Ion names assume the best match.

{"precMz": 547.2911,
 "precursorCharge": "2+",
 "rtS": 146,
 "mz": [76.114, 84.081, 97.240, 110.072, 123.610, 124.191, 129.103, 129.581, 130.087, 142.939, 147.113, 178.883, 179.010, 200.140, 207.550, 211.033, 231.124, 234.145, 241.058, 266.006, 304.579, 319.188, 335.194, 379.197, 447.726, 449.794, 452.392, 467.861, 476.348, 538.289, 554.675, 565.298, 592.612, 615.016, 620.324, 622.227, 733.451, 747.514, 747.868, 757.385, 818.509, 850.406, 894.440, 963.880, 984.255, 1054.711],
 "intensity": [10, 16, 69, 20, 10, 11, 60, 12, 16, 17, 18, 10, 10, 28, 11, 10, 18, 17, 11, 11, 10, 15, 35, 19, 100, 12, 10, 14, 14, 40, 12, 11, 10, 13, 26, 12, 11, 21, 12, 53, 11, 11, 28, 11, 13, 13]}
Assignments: 147.113 y1 +K, 234.145 y2 +S, 335.194 y3 +T, 620.324 y6 +GID, 757.385 y7 +H, 379.197 y7²⁺, 894.440 y8 +H, 447.726 y8²⁺, 200.140 b2 +AK, 129.103 y1-H2O, 130.087 y1-NH3, 319.188 b3-H2O, 538.289 p-H2O²⁺, 84.081 immonium K-NH3, 110.072 immonium H
Ranking:
* AKHHGIDTSK - 99%
Modified residues: none
Calculated monoisotopic mass: 1092.5676 Da
Intensity explained: 53%
Bond coverage: 6 of 9
Source protein: Aspartate--tRNA ligase, cytoplasmic (AspRS, Q9XYM1)
Position in protein: 472-481
Measured neutral mass: 1092.568 Da

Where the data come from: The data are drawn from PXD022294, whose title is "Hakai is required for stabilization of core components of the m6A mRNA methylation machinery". The sample was obtained from Drosophila melanogaster. Experimental condition: strain: S2R+; material: cells; silac mix: Hakai knockdown (heavy) vs lacZ control knockdown (light), forward. Digestion enzyme: trypsin. These are HCD spectra acquired on Q Exactive Plus.